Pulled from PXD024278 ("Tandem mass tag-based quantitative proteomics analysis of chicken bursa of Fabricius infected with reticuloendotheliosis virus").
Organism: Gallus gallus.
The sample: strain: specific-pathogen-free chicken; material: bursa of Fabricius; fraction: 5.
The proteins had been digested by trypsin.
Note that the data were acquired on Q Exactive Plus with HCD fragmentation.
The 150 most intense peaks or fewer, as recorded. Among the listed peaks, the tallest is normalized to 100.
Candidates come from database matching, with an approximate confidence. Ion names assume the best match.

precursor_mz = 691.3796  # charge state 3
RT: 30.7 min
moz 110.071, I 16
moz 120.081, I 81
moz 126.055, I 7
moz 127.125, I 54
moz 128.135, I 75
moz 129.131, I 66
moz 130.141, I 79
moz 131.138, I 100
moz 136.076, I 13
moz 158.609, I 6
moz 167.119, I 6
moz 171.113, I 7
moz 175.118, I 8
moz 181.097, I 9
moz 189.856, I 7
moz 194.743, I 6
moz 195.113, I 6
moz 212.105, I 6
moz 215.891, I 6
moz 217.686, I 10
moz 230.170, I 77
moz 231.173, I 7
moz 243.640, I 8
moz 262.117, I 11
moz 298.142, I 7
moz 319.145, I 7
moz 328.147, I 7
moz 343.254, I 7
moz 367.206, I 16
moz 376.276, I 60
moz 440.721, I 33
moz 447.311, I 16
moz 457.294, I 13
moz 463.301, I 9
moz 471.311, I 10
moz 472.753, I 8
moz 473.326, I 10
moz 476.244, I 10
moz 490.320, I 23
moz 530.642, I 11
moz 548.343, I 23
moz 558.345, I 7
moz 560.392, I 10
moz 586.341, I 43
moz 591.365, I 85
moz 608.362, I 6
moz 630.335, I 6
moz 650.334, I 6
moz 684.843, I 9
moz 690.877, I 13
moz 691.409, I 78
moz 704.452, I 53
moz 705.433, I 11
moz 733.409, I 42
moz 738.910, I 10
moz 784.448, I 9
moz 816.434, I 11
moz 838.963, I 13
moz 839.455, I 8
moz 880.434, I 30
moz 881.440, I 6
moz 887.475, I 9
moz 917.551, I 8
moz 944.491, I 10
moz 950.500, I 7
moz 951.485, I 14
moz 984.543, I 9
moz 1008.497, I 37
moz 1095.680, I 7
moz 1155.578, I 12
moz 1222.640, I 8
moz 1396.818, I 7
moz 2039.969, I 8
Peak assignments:
immonium F	120.081
tag reporter	127.125
tag reporter	128.135
tag reporter	129.131
tag reporter	130.141
tag reporter	131.138
tag ion	230.170
tag ion iso1	231.173
internal FN	262.117
b1	343.254
y1	376.276
b2	457.294
y2	490.320
a3	558.345
b3	586.341
y3	591.365
y4	704.452
b4	733.409
b5	880.434
b5 iso1	881.440
y6	917.551
b6	951.485
b7	1008.497
b8	1155.578
Proposed sequence: [TMT6plex]-LNEFM[Oxidation]AGFNVITNK[TMT6plex]
How sure: almost certain, 99%
Elemental formula: C88[13C]8H152N20[15N]2O26S | Monoisotopic mass: 2071.1178 Da | Mass error: -0.4 ppm | Bond coverage: 12 of 13 | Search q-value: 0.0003